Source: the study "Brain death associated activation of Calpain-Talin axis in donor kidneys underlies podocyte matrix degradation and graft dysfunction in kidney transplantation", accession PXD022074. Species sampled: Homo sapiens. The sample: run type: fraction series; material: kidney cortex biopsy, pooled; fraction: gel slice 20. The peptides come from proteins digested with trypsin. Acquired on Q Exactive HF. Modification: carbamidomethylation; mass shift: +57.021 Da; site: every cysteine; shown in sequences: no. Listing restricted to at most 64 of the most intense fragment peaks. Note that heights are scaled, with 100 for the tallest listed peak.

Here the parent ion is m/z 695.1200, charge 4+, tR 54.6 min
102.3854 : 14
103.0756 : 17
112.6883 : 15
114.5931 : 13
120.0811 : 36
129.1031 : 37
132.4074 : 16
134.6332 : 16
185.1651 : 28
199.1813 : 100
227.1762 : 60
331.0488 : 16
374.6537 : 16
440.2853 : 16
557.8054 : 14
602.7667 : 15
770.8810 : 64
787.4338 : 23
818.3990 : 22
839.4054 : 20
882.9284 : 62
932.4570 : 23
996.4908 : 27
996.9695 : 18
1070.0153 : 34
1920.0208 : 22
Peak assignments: 787.4338: y7, 770.8810: y13 2+, 839.4054: y14 2+ +H, 882.9284: y15 2+ +S, 932.4570: y16 2+ +V, 996.4908: y17 2+ +Q, 1070.0153: y18 2+ +F, 227.1762: b2 +LL, 199.1813: a2, 120.0811: immonium F
Putative IDs:
#1 LLVLEAFQVSHPCRQPDTPTELRA | fairly confident
Modifications: only the fixed ones; Monoisotopic mass: 2776.4330 Da; Matched intensity: 60%; Backbone bonds with an ion: 8 of 23; Protein match: Maleylacetoacetate isomerase (GSTZ1, O43708); Protein positions: 193-216; Order not shown by the fragments: V3-A6, P12-D17, T18-A24